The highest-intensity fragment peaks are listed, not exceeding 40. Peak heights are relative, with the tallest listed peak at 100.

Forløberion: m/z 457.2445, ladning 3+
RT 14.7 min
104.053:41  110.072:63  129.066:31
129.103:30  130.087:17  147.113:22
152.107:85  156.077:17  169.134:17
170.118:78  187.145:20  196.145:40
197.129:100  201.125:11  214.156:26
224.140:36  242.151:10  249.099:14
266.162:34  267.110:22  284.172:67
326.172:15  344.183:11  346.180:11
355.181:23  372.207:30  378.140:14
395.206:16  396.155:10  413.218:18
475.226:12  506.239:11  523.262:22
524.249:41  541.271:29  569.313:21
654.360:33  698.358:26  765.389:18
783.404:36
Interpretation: QIMK[hydroxyisobutyryl]EIQEHK
Confidence: 90%
Modified residues: hydroxyisobutyrylation on K4
Elemental formula: C59H100N16O19S
Precursor error: +3.3 ppm
Intensity explained: 61%
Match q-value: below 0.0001
From protein: Septin-7 (Septin7, O55131)
Position in protein: 209-218
Order not fixed by the main ion series: Q1-I2, M3-K4
Explained peaks: 147.113 [y1]; 284.172 [y2]; 413.218 [y3]; 541.271 [y4]; 654.360 [y5]; 783.404 [y6]; 242.151 [b2]; 129.103 [y1-H2O]; 130.087 [y1-NH3]; 266.162 [y2-H2O]; 395.206 [y3-H2O]; 523.262 [y4-H2O]; 524.249 [y4-NH3]; 765.389 [y6-H2O]; 224.140 [b2-H2O]; 355.181 [b3-H2O]; 569.313 [b4-H2O]; 698.358 [b5-H2O]; 214.156 [a2]; 249.099 [int. EH-H2O]; 267.110 [int. EH]; 326.172 [int. K[hydroxyisobutyryl]E-H2O]; 344.183 [int. K[hydroxyisobutyryl]E]; 346.180 [int. MK[hydroxyisobutyryl]]; 475.226 [int. MK[hydroxyisobutyryl]E]; 104.053 [imm. M]; 110.072 [imm. H]

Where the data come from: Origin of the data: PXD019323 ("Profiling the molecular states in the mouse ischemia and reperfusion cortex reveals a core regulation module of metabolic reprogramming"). The sample material stems from Mus musculus. The study examines how lactate accumulating during the ischemia stage of ischemic stroke affects brain injury through protein lysine lactylation. Label-free proteome and lactylproteome profiling compared mouse ischemic cortex from sham mice, mice after 6 h ischemia, and mice after 1.5 h ischemia plus 24 h reperfusion, with three replicates per group. Digestion protease: trypsin. Spectra were acquired by HCD fragmentation; the instrument was Q Exactive Plus.